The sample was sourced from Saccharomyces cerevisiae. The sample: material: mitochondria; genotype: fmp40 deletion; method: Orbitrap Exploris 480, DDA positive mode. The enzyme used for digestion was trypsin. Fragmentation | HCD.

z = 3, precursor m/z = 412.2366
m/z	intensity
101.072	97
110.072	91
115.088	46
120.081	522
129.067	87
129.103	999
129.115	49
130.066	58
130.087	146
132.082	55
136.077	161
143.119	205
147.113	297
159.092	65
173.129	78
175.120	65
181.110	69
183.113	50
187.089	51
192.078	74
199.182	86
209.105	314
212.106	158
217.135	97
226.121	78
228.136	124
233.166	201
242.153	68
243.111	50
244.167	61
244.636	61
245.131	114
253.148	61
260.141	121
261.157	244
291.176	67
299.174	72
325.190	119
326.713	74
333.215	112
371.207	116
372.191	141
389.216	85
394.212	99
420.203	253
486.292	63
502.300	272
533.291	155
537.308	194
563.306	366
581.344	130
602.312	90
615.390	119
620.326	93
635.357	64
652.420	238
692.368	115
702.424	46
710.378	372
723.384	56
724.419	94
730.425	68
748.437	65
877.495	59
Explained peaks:
  147.113 y1
  261.157 y2
  389.216 y3
  502.300 y4
  615.390 y5
  702.424 y6
  209.105 b2
  420.203 b4
  533.291 b5
  620.326 b6
  129.103 y1-H2O
  130.087 y1-NH3
  371.207 y3-H2O
  372.191 y3-NH3
  602.312 b6-H2O
  181.110 a2
  325.190 int(PNL)
  101.072 imm(Q)
  110.072 imm(H)
Possible sequences:
1) AHPNLSLLQNK: 0.99
Modifications: none; Calculated mass: 1233.6830 Da; Cleavages seen: 8 of 10; Species: Saccharomyces cerevisiae; Precursor neutral mass: 1233.688 Da